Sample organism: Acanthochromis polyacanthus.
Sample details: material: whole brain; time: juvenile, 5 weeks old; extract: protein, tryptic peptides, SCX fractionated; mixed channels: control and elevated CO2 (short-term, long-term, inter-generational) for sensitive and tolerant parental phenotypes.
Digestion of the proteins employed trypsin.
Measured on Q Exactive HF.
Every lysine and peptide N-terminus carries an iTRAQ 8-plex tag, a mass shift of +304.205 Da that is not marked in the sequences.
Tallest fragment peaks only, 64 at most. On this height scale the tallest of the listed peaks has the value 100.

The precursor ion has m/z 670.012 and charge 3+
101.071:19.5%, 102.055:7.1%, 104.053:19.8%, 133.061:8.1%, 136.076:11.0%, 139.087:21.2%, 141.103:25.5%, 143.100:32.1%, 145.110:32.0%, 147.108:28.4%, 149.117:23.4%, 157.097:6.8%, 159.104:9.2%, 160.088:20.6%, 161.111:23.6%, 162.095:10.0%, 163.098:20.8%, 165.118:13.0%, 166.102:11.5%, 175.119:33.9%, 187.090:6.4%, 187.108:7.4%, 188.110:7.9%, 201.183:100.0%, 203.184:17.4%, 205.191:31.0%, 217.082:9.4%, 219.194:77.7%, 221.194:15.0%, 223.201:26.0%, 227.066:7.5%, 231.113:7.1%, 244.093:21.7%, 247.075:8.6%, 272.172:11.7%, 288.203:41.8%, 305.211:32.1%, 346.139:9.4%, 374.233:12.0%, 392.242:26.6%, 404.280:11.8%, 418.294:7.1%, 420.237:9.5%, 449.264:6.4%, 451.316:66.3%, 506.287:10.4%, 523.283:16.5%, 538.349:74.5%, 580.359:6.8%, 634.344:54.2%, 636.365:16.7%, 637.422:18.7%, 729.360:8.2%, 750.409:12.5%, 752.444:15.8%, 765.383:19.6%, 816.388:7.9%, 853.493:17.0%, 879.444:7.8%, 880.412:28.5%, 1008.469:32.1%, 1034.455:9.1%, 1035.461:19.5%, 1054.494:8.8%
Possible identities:
1. SGGQMDQFTDVSK [99%]
Elemental formula: C71[13C]14H138N22[15N]2O29S; Theoretical neutral mass: 2007.0193 Da; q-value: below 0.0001; Protein match: Tubulin folding cofactor B (A0A3Q1FAB7); Precursor neutral mass: 2007.014 Da; Order not fixed by the main ion series: none
Fragment assignments: [(101.071, "imm(Q)"), (104.053, "imm(M)"), (305.211, "tag ion"), (392.242, "b1"), (449.264, "b2"), (451.316, "y1"), (506.287, "b3"), (538.349, "y2"), (634.344, "b4"), (637.422, "y3"), (752.444, "y4"), (765.383, "b5"), (853.493, "y5"), (880.412, "b6"), (1008.469, "b7")]